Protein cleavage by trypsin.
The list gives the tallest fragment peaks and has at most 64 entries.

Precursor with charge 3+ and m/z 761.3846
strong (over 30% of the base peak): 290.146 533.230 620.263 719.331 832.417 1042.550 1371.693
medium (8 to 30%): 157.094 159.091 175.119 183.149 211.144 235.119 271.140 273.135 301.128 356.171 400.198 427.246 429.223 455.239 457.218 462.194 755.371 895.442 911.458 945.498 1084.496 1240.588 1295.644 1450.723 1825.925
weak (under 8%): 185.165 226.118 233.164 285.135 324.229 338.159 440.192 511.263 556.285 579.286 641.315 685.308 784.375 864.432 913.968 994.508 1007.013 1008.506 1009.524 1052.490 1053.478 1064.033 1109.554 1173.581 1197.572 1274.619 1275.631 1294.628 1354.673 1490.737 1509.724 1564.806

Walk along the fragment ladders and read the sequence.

For the precursor at m/z 761.3846 in charge state 3+, the neutral mass is 2281.132 Da.

The y ions, taken from the C-terminus, build up from water plus a proton (19.018):
y1 175.119: +156.101 = R
y2 290.146: +115.027 = D
y4 462.194: +172.048 = possibly D + G
y5 533.230: +71.036 = A
y6 620.263: +87.033 = S
y7 719.331: +99.068 = V
y8 832.417: +113.086 = L/I
y9 945.498: +113.081 = L/I
y10 1042.550: +97.052 = P
y11 1173.581: +131.031 = M
y13 1371.693: +198.112 = possibly P + T
y(n) 1825.925: +454.232 = a gap (residues unknown)
Spacing between the final y ion and MH+: 456.21 = a gap (residues unknown)

From the N-terminus, the b series, with one proton (1.007) as its origin:
b(n) 271.140: +270.133 = possibly N + R
b(n) 457.218: +186.078 = W
b(n) 556.285: +99.067 = V
b(n) 911.458: +355.173 = a gap (residues unknown)
b(n) 1008.506: +97.048 = P
b(n) 1109.554: +101.048 = T
b(n) 1240.588: +131.034 = M
b(n) 1450.723: +210.135 = possibly L/I + P

From these steps alone: [gap 270.133]WV[gap 355.173]PTMPLLVSA[gap 172.048]DR. I and L are not distinguished.

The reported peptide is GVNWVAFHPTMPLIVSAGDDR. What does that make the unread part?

- GVN: calculated 270.133, observed 270.133
- AFH: calculated 355.164, observed 355.173
- GD: calculated 172.048, observed 172.048
Peptide mass: 2281.131 Da (calculated).

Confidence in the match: 99%
Peak annotations: 159.091 [W immonium] | 175.119 [y1] | 183.149 [int PL-CO] | 211.144 [int PL] | 235.119 [int HP] | 271.140 [b3] | 273.135 [int NW-CO] | 285.135 [int FH] | 290.146 [y2] | 301.128 [int NW] | 324.229 [int PLI] | 356.171 [int AFH] | 400.198 [int VNW] | 429.223 [a4] | 440.192 [b4-NH3] | 455.239 [int VAFH] | 457.218 [b4] | 462.194 [y4] | 533.230 [y5] | 556.285 [b5] | 620.263 [y6] | 719.331 [y7] | 832.417 [y8] | 911.458 [b8] | 945.498 [y9] | 1008.506 [b9] | 1042.550 [y10] | 1109.554 [b10] | 1173.581 [y11] | 1240.588 [b11] | 1354.673 [y13-NH3] | 1371.693 [y13] | 1450.723 [b13] | 1490.737 [y14-H2O] | 1825.925 [y17]